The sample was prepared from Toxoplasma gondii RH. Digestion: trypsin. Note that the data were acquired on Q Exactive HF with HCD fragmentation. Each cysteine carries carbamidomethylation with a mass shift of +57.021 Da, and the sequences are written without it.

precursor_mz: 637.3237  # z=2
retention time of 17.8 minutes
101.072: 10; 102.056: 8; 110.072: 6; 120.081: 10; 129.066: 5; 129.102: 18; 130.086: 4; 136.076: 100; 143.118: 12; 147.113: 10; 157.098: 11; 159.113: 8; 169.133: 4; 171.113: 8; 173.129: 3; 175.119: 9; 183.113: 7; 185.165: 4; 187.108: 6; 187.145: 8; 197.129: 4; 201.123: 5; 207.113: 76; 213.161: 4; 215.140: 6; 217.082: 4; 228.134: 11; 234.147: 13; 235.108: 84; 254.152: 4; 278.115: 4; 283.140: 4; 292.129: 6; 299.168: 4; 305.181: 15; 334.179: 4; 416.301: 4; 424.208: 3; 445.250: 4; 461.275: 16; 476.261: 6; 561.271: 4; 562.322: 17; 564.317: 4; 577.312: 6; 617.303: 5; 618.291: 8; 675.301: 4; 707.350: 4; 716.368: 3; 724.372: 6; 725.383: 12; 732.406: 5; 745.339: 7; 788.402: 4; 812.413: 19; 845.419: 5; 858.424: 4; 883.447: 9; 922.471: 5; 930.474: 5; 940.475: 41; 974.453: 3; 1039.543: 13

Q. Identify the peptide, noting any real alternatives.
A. YAVGASYTGVASK (prob. 0.99)

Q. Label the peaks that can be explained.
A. y1 at 147.113; y2 at 234.147; y3 at 305.181; y5 at 461.275; y6 at 562.322; y7 at 725.383; y8 at 812.413; y9 at 883.447; y10 at 940.475; y11 at 1039.543; b2 at 235.108; b3 at 334.179; y1-H2O at 129.102; y1-NH3 at 130.086; y10-H2O at 922.471; a2 at 207.113; internal GA-CO at 101.072; internal GA at 129.066; internal AV-CO at 143.118; internal VG at 157.098; internal AV at 171.113; internal AVG at 228.134; immonium Y at 136.076

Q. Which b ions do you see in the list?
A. b2 and b3.

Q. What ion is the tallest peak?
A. m/z 136.076 corresponds to immonium Y, i.e. the immonium ion of tyrosine.

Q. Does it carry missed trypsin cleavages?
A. No.

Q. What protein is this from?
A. Eukaryotic porin protein (BN1205_049600, B9Q0Q9), residues 159 to 171.